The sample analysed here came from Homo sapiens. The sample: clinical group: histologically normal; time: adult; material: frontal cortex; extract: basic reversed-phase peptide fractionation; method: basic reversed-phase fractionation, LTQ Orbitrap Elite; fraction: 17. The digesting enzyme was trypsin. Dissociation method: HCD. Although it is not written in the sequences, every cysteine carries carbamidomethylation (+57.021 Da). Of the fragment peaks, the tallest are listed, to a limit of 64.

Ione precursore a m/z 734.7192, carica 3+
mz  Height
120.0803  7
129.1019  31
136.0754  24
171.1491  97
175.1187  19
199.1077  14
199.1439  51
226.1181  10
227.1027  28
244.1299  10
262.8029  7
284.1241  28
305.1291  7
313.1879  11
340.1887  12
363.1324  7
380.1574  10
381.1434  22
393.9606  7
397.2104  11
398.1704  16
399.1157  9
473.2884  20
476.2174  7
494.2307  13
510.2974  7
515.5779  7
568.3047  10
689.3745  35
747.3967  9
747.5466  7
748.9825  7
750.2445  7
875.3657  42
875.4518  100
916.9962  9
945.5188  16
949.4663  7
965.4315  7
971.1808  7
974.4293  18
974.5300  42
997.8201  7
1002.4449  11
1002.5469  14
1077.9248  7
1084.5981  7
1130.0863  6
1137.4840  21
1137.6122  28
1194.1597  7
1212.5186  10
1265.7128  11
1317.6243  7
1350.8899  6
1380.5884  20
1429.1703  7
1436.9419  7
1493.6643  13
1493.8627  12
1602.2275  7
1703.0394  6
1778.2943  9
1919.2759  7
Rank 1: VVNGPEILN[Deamidated]KYVGESEANIR
How sure: 0.80
Runners-up: VVN[Deamidated]GPEILNKYVGESEANIR - 0.10
From protein: Vesicle-fusing ATPase (NSF, P46459); Organism: Homo sapiens; Neutral mass: 2201.136 Da
Fragment assignments (best match): 171.1491 = a2 | 199.1439 = b2 | 284.1241 = internal-GPE | 136.0754 = imm(Y) | 473.2884 = y4 | 175.1187 = y1 | 398.1704 = internal-NGPE | 340.1887 = internal-PEI | 397.2104 = internal-GPEI | 313.1879 = b3 | 747.3967 = y13++ | 949.4663 = b18-NH3++